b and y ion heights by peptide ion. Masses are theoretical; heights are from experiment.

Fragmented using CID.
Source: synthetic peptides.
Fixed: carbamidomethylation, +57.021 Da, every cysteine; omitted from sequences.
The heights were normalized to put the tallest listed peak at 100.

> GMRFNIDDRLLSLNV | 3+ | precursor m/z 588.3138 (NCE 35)
173.089 <1> "b(3)(2+)"
189.069 <1> "b(2)"
232.129 <7> "y(2)"
345.170 <2> "b(3)"
345.213 <2> "y(3)"
360.187 <1> "b(6)(2+)"
417.700 <2> "b(7)(2+)"
432.245 <12> "y(4)"
465.274 <3> "y(8)(2+)"
475.213 <2> "b(8)(2+)"
492.239 <1> "b(4)"
522.788 <2> "y(9)(2+)"
545.329 <3> "y(5)"
553.264 <4> "b(9)(2+)"
579.330 <9> "y(10)(2+)"
606.282 <1> "b(5)"
609.806 <5> "b(10)(2+)"
658.413 <2> "y(6)"
666.348 <80> "b(11)(2+)"
709.864 <22> "b(12)(2+)"
709.886 <22> "y(12)(2+)"
719.366 <1> "b(6)"
766.406 <62> "b(13)(2+)"
814.515 <2> "y(7)"
823.428 <100> "b(14)(2+)"
834.393 <2> "b(7)"
853.456 <1> "y(14)(2+)"
929.541 <1> "y(8)"
949.420 <1> "b(8)"
1044.568 <1> "y(9)"

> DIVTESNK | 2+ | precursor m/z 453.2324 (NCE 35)
147.113 <4> "y(1)"
229.118 <39> "b(2)"
239.119 <1> "y(4)(2+)"
261.156 <8> "y(2)"
289.643 <1> "y(5)(2+)"
328.187 <17> "b(3)"
339.177 <5> "y(6)(2+)"
348.188 <3> "y(3)"
429.234 <5> "b(4)"
477.230 <6> "y(4)"
558.277 <2> "b(5)"
578.278 <40> "y(5)"
645.309 <5> "b(6)"
677.346 <100> "y(6)"
759.352 <6> "b(7)"
790.430 <1> "y(7)"

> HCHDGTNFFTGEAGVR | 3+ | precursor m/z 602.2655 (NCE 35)
175.119 <1> "y(1)"
218.082 <1> "b(3)(2+)"
266.148 <1> "y(5)(2+)"
274.187 <2> "y(2)"
275.595 <1> "b(4)(2+)"
298.097 <3> "b(2)"
304.106 <2> "b(5)(2+)"
331.209 <9> "y(3)"
345.182 <6> "y(7)(2+)"
354.630 <3> "b(6)(2+)"
402.246 <26> "y(4)"
411.651 <25> "b(7)(2+)"
418.717 <4> "y(8)(2+)"
435.156 <2> "b(3)"
485.185 <80> "b(8)(2+)"
492.251 <3> "y(9)(2+)"
531.289 <11> "y(5)"
550.183 <28> "b(4)"
558.719 <55> "b(9)(2+)"
588.310 <59> "y(6)"
607.204 <1> "b(5)"
609.243 <16> "b(10)(2+)"
637.754 <6> "b(11)(2+)"
685.820 <2> "y(13)(2+)"
689.358 <100> "y(7)"
702.275 <20> "b(12)(2+)"
708.252 <4> "b(6)"
737.794 <19> "b(13)(2+)"
754.350 <1> "y(14)(2+)"
766.305 <3> "b(14)(2+)"
815.839 <9> "b(15)(2+)"
822.295 <9> "b(7)"
834.365 <5> "y(15)(2+)"
836.426 <48> "y(8)"
969.363 <9> "b(8)"
983.495 <8> "y(9)"
1097.537 <1> "y(10)"
1116.432 <2> "b(9)"
1198.585 <1> "y(11)"
1217.479 <1> "b(10)"
1255.607 <1> "y(12)"
1274.501 <1> "b(11)"
1370.634 <1> "y(13)"
1403.543 <1> "b(12)"

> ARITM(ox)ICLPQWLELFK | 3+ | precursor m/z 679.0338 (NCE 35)
204.136 <1> "y(3)(2+)"
228.146 <1> "b(2)"
268.658 <1> "y(4)(2+)"
294.181 <3> "y(2)"
295.160 <2> "b(5)(2+)"
325.200 <1> "y(5)(2+)"
341.230 <1> "b(3)"
351.702 <3> "b(6)(2+)"
407.265 <6> "y(3)"
418.239 <10> "y(6)(2+)"
431.717 <24> "b(7)(2+)"
482.269 <1> "y(7)(2+)"
488.259 <43> "b(8)(2+)"
530.795 <100> "y(8)(2+)"
536.308 <16> "y(4)"
587.337 <14> "y(9)(2+)"
589.313 <11> "b(5)"
649.392 <11> "y(5)"
667.352 <8> "y(10)(2+)"
693.855 <7> "b(11)(2+)"
702.397 <10> "b(6)"
723.894 <3> "y(11)(2+)"
750.397 <17> "b(12)(2+)"
797.412 <3> "y(12)(2+)"
814.918 <7> "b(13)(2+)"
835.471 <11> "y(6)"
862.427 <17> "b(7)"
871.460 <13> "b(14)(2+)"
904.478 <3> "y(14)(2+)"
944.994 <39> "b(15)(2+)"
963.530 <4> "y(7)"
975.511 <43> "b(8)"
982.528 <1> "y(15)(2+)"
1060.583 <73> "y(8)"
1072.564 <1> "b(9)"
1173.667 <8> "y(9)"
1200.623 <1> "b(10)"
1333.697 <2> "y(10)"
1446.781 <1> "y(11)"

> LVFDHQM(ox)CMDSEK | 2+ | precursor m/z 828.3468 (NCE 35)
276.155 <2> "y(2)"
360.228 <2> "b(3)"
363.187 <25> "y(3)"
385.146 <1> "y(6)(2+)"
444.208 <3> "b(7)(2+)"
458.664 <1> "y(7)(2+)"
475.255 <7> "b(4)"
478.214 <8> "y(4)"
522.693 <1> "y(8)(2+)"
524.223 <1> "b(8)(2+)"
589.743 <1> "b(9)(2+)"
591.223 <42> "y(9)(2+)"
609.255 <1> "y(5)"
612.314 <19> "b(5)"
647.257 <2> "b(10)(2+)"
648.736 <9> "y(10)(2+)"
690.773 <36> "b(11)(2+)"
722.271 <100> "y(11)(2+)"
740.373 <31> "b(6)"
755.294 <5> "b(12)(2+)"
769.286 <2> "y(6)"
887.408 <1> "b(7)"
916.321 <35> "y(7)"
1044.380 <23> "y(8)"
1047.439 <1> "b(8)"
1178.479 <6> "b(9)"
1181.438 <23> "y(9)"
1293.506 <24> "b(10)"
1296.465 <8> "y(10)"
1380.538 <7> "b(11)"
1443.534 <6> "y(11)"
1509.581 <9> "b(12)"
1542.602 <1> "y(12)"

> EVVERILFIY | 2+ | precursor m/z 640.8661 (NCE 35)
182.081 <4> "y(1)"
229.118 <3> "b(2)"
295.165 <34> "y(2)"
328.187 <3> "b(3)"
363.711 <1> "b(6)(2+)"
420.253 <1> "b(7)(2+)"
442.234 <43> "y(3)"
457.229 <5> "b(4)"
477.276 <4> "y(7)(2+)"
493.787 <49> "b(8)(2+)"
526.811 <19> "y(8)(2+)"
550.329 <100> "b(9)(2+)"
555.318 <8> "y(4)"
576.345 <4> "y(9)(2+)"
613.330 <11> "b(5)"
668.402 <4> "y(5)"
726.414 <10> "b(6)"
824.503 <7> "y(6)"
839.499 <91> "b(7)"
953.545 <10> "y(7)"
986.567 <59> "b(8)"
1052.614 <8> "y(8)"
1099.651 <25> "b(9)"

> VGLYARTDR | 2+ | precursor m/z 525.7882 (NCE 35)
157.097 <2> "b(2)"
175.119 <33> "y(1)"
270.181 <5> "b(3)"
274.151 <1> "y(4)(2+)"
290.146 <1> "y(2)"
309.670 <1> "y(5)(2+)"
330.695 <1> "b(6)(2+)"
381.219 <1> "b(7)(2+)"
391.194 <14> "y(3)"
391.201 <14> "y(6)(2+)"
433.245 <1> "b(4)"
447.743 <5> "y(7)(2+)"
476.254 <9> "y(8)(2+)"
504.282 <19> "b(5)"
547.295 <1> "y(4)"
618.332 <3> "y(5)"
660.383 <6> "b(6)"
761.430 <1> "b(7)"
781.395 <2> "y(6)"
876.457 <100> "b(8)"
894.479 <12> "y(7)"
951.501 <1> "y(8)"

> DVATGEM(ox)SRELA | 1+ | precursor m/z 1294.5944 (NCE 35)
444.209 <1> "b(5)"
488.283 <1> "y(4)"
573.251 <1> "b(6)"
575.315 <3> "y(5)"
720.287 <1> "b(7)"
722.350 <7> "y(6)"
807.319 <1> "b(8)"
851.393 <1> "y(7)"
908.414 <2> "y(8)"
963.420 <5> "b(9)"
1009.462 <2> "y(9)"
1080.499 <3> "y(10)"
1092.463 <7> "b(10)"
1179.567 <100> "y(11)"
1205.547 <9> "b(11)"